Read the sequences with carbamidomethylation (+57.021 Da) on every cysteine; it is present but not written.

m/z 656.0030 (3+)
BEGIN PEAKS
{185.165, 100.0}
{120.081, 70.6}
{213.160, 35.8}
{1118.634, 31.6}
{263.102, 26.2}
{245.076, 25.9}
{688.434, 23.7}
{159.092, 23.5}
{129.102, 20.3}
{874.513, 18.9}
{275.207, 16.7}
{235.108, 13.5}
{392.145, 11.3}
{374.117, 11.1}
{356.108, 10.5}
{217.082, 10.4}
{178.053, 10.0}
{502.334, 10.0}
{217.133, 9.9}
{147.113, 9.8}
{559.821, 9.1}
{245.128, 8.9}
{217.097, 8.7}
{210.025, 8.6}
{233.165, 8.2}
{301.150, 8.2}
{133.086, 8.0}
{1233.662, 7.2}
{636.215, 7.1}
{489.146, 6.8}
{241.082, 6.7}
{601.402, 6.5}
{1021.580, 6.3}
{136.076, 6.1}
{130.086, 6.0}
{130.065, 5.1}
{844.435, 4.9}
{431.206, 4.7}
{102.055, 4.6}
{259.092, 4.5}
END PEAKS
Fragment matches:
102.06 immonium E
120.08 immonium F
129.10 y1-H2O
130.09 y1-NH3
147.11 y1
159.09 immonium W
185.17 a2
213.16 b2
217.08 int. DE-CO
217.13 int. PF-CO
235.11 int. FD-CO
241.08 int. EE-H2O
245.08 int. DE
245.13 int. PF
259.09 int. EE
263.10 int. FD
275.21 y2
301.15 int. SVN
356.11 int. DEE-H2O
374.12 int. DEE
392.15 int. FDE
431.21 int. PFW
489.15 int. DEED
502.33 y4
559.82 y9 2+
601.40 y5
688.43 y6
874.51 y7
1021.58 y8
1118.63 y9
1233.66 y10
ID: VLFDEEDPFWSVNIKK
P(correct): 99%
Precursor error: -0.6 ppm
Intensity explained: 89%
Bonds covered: 10 of 15

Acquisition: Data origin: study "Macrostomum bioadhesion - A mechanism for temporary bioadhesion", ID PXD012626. The sample was obtained from Macrostomum lignano. Footprint, tail tissue or PNA pull-down proteins reduced (DTT), alkylated (iodoacetamide), digested with trypsin, chymotrypsin, V8, LysC or LysN, ZipTip C18 cleanup; nano-HPLC C18 column coupled to Q Exactive. The peptides result from digestion with trypsin. MS instrument: Q Exactive | fragmentation: HCD.